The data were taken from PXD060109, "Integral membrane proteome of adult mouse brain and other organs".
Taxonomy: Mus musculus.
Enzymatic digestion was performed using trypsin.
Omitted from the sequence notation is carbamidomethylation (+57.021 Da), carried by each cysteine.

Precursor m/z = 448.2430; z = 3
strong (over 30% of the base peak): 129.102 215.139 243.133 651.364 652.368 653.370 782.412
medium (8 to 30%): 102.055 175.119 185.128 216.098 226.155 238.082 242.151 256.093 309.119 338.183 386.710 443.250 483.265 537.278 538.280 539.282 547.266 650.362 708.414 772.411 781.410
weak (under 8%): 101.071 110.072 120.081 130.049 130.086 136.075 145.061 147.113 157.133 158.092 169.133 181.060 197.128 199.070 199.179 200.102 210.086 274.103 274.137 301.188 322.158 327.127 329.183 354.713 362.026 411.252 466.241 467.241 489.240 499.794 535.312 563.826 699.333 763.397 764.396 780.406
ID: [Acetyl]-SSGALLPKPQM[Oxidation]R 99%
Modifications: acetylation on the N-terminus and oxidation on M11; Molecular formula: C57H99N17O18S; Calculated mass: 1341.7075 Da; Precursor mass error: -0.2 ppm; Matched intensity: 30%; Observed mass: 1341.707 Da
Ions assigned:
101.071 imm Q
102.055 a1
130.049 b1
158.092 y1-NH3
175.119 y1
199.070 b2-H2O
216.098 internal SGA
242.151 internal GAL
256.093 b3-H2O
274.103 b3
274.137 y4^2
322.158 y2
327.127 b4-H2O
329.183 internal SGAL
338.183 y5^2
354.713 y6-CH4SO^2
386.710 y6^2
411.252 y7-CH4SO^2
443.250 y7^2
483.265 y4-CH4SO
499.794 y8^2
535.312 y9^2
547.266 y4
563.826 y10^2
708.414 y6-CH4SO
772.411 y6